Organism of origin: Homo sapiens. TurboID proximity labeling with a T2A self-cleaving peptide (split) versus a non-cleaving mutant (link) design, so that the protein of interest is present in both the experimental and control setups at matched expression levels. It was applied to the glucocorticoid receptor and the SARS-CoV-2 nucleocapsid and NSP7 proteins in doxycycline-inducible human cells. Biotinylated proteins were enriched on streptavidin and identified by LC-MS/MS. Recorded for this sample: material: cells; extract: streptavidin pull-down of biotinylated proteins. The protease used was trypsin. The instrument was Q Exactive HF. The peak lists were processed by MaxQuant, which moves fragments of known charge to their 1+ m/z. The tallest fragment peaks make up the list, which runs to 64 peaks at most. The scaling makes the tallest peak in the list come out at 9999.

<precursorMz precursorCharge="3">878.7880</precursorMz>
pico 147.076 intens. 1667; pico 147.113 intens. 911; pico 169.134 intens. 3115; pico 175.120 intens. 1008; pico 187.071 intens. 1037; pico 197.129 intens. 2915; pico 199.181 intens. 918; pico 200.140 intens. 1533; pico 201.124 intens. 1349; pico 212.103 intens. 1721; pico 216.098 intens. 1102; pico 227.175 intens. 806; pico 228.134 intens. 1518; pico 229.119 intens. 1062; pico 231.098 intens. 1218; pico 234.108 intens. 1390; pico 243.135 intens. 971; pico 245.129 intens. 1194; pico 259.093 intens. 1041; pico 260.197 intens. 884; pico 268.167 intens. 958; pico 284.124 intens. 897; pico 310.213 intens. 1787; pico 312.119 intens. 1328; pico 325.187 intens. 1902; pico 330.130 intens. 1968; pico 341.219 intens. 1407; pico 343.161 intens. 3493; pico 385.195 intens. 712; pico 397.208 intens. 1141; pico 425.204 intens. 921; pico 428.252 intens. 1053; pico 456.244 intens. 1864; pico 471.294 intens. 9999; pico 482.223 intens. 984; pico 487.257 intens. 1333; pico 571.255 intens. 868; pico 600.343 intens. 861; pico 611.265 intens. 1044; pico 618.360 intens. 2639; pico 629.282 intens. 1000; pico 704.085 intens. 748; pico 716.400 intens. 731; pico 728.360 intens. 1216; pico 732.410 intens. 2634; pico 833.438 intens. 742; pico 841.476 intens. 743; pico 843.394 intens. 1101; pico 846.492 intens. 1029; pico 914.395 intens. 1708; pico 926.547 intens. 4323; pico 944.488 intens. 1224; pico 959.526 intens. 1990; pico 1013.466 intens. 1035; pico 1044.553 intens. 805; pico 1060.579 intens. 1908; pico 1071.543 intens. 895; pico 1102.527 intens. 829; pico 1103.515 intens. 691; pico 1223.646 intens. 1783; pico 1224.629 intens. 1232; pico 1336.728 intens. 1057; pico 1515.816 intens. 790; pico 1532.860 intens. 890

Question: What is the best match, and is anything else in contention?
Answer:
  EEALGEMATVAPVLYTNINFPNLK 99%

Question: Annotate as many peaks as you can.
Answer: 147.113 is y1; 169.134 is internal PV-28; 187.071 is internal GE; 197.129 is internal PV; 200.140 is internal NI-28; 201.124 is internal TV; 212.103 is internal PN; 216.098 is internal TN; 228.134 is internal NI; 231.098 is a2; 245.129 is internal FP; 259.093 is b2; 260.197 is y2; 268.167 is internal VAP; 310.213 is internal PVL; 312.119 is b3-18; 325.187 is internal PNL; 330.130 is b3; 425.204 is b4-18; 471.294 is y4; 482.223 is b5-18; 611.265 is b6-18; 618.360 is y5; 629.282 is b6; 732.410 is y6; 914.395 is b9-18; 959.526 is y8; 1013.466 is b10-18; 1060.579 is y9; 1102.527 is b11; 1223.646 is y10; 1336.728 is y11; 1515.816 is y13-17; 1532.860 is y13

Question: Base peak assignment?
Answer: m/z 471.294 is y4: the last 4 residues (PNLK), charge 1+.

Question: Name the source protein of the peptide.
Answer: Histone-lysine N-methyltransferase 2C (KMT2C, Q8NEZ4), residues 1642 to 1665.

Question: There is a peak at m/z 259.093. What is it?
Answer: The ion b2 gives the peak at m/z 259.093; it corresponds to the first 2 residues (EE), charge 1+.

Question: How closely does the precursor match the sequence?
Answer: m/z (calc) = 878.7876; error = +0.4 ppm.